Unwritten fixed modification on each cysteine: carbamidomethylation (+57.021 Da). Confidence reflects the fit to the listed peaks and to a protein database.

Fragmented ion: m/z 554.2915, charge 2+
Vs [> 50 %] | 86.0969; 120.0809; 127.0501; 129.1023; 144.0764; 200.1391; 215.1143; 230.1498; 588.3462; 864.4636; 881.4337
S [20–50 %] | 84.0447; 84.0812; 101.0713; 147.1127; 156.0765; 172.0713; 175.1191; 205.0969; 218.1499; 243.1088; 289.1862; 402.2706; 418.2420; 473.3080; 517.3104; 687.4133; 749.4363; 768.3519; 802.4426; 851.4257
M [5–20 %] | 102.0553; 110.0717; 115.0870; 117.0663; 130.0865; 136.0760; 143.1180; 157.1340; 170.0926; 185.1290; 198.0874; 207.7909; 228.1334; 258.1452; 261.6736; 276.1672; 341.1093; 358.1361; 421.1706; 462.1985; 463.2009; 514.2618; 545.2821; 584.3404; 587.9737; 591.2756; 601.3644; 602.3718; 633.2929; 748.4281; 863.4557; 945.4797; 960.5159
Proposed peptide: FGTDVAVGSVR
Est. probability: 99%
Intensity explained: 23%; Backbone bonds with an ion: 8 of 10; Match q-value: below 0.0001; Source protein: Lipoprotein (RAM_41010, A0A9R0P5K0); Organism: Amycolatopsis mediterranei; Measured neutral mass: 1106.568 Da; Order taken from the database: G8-V10
Peak identities: imm(F) 120.08, y1 175.12, b2 205.10, internal AVG 228.13, y4 418.24, b4 421.17, y5 517.31, p-H2O++ 545.28, y6 588.35, b6 591.28, y7 687.41, y8 802.44, y10 960.52

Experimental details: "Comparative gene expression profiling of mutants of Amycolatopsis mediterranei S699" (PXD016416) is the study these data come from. The specimen is from Amycolatopsis mediterranei S699. Conditions of this sample: material: cells. The sample was digested using trypsin. Source instrument: Q Exactive.